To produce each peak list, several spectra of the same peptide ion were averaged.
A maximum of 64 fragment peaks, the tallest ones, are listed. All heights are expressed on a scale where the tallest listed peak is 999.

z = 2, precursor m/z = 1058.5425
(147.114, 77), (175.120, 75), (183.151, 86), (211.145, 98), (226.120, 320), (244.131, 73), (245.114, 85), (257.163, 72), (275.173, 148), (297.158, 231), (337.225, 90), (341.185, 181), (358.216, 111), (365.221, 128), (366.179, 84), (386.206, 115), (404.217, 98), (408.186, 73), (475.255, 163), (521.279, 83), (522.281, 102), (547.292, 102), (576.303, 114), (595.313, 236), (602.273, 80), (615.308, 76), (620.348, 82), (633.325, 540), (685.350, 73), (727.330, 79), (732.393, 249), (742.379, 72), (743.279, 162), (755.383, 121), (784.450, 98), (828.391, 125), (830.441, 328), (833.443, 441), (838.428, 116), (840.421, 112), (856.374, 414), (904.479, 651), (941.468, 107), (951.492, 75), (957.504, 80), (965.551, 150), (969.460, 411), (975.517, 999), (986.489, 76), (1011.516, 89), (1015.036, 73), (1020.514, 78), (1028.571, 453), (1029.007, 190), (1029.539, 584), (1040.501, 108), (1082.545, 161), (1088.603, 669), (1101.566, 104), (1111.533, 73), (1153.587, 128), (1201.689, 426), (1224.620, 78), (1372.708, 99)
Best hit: ICLEPQAC(cam)LLAATVGTAEQK
Est. probability: 99%
Mods: carbamidomethylation on C8; Elemental formula: C90H154N24O30S2; Calculated monoisotopic mass: 2115.0704 Da; Share of listed intensity explained: 47%; Cleavages seen: 13 of 19
What each peak is: 147.114 y1 | 226.120 int(PQ) | 244.131 int(AAT) | 257.163 y2-18 | 275.173 y2 | 297.158 int(PQA) | 386.206 y3-18 | 404.217 y3 | 475.255 y4 | 576.303 y5 | 615.308 y6-18 | 633.325 y6 | 732.393 y7 | 755.383 b7 | 833.443 y8 | 904.479 y9 | 957.504 y10-18 | 975.517 y10 | 1088.603 y11 | 1201.689 y12

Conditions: The sample material stems from Escherichia coli. Precursor fragmentation: HCD.